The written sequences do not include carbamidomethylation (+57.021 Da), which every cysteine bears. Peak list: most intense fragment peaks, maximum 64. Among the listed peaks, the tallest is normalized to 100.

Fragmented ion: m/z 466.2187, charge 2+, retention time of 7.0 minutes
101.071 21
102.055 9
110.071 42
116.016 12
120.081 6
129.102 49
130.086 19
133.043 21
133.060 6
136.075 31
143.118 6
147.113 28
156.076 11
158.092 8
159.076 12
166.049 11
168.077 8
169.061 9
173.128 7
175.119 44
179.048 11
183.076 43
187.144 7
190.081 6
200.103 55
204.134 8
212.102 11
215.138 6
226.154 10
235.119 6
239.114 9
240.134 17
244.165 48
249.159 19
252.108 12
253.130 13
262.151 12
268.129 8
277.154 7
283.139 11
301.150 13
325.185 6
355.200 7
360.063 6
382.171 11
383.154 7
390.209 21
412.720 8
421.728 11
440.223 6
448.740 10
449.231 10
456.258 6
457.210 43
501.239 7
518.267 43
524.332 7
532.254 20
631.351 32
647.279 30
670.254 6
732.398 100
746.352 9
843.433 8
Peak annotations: y_1 +K at 147.113, y_2 +P at 244.165, y_4 +CQ at 532.254, y_5 +D at 647.279, y_6 +V at 746.352, y_1-H2O at 129.102, y_1-NH3 at 130.086, y_2-H2O at 226.154, y_3-NH3 at 355.200, b_2-H2O at 168.077, b_2-NH3 at 169.061, b_3-NH3 at 268.129, b_4-H2O at 382.171, b_4-NH3 at 383.154, b_6-H2O at 670.254, a_1 at 101.071, a_2 at 158.092, precursor-H2O++ at 457.210, imm(C(cam)) at 133.043
Sequence: QGVDCQPK, 0.99
Modifications: only the fixed ones; Monoisotopic mass: 930.4229 Da; Bonds covered: 5 of 7

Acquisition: Origin (species): Arabidopsis thaliana. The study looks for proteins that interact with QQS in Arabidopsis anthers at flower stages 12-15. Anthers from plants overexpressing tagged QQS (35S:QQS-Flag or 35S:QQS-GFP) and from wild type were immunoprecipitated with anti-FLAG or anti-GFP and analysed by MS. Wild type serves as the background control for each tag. Recorded for this sample: material: anthers; time: flower stage 12-15; genotype: QQS overexpression (35S:QQS-Flag); extract: anti-FLAG immunoprecipitation. The proteins underwent trypsin digestion. MS2 spectra: HCD, acquired on LTQ.